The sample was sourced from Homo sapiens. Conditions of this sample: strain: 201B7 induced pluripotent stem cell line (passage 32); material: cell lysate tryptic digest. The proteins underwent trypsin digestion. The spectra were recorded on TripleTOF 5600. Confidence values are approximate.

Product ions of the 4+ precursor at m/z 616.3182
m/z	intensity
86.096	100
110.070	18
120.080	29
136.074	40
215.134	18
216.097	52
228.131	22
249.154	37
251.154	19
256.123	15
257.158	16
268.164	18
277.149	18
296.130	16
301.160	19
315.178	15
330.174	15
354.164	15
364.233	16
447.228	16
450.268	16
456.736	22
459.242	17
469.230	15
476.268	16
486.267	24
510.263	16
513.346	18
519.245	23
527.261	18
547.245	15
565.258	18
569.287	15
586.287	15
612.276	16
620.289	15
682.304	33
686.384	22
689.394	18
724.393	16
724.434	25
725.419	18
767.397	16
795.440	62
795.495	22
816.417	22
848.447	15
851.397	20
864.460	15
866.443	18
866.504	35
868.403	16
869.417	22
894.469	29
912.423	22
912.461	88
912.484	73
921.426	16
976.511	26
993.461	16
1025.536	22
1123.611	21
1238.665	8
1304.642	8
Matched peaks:
imm L/I 86.096
imm H 110.070
imm F 120.080
imm Y 136.074
y8++ 456.736
y4 486.267
internal LEEF 519.245
b5 682.304
y6 686.384
y8-H2O 894.469
y8 912.484
b8-NH3 993.461
y11 1238.665
Rank 1: YLEEFITNITNVLPETVHTTK
Estimated probability: 90%
Error: -12.3 ppm | Intensity explained: 29% | Cleavages seen: 5 of 20 | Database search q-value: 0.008 | Precursor neutral mass: 2461.244 Da | Order taken from the database: Y1-F5, I6-T10, N11-L13, P14-E15, T16-V17, H18-K21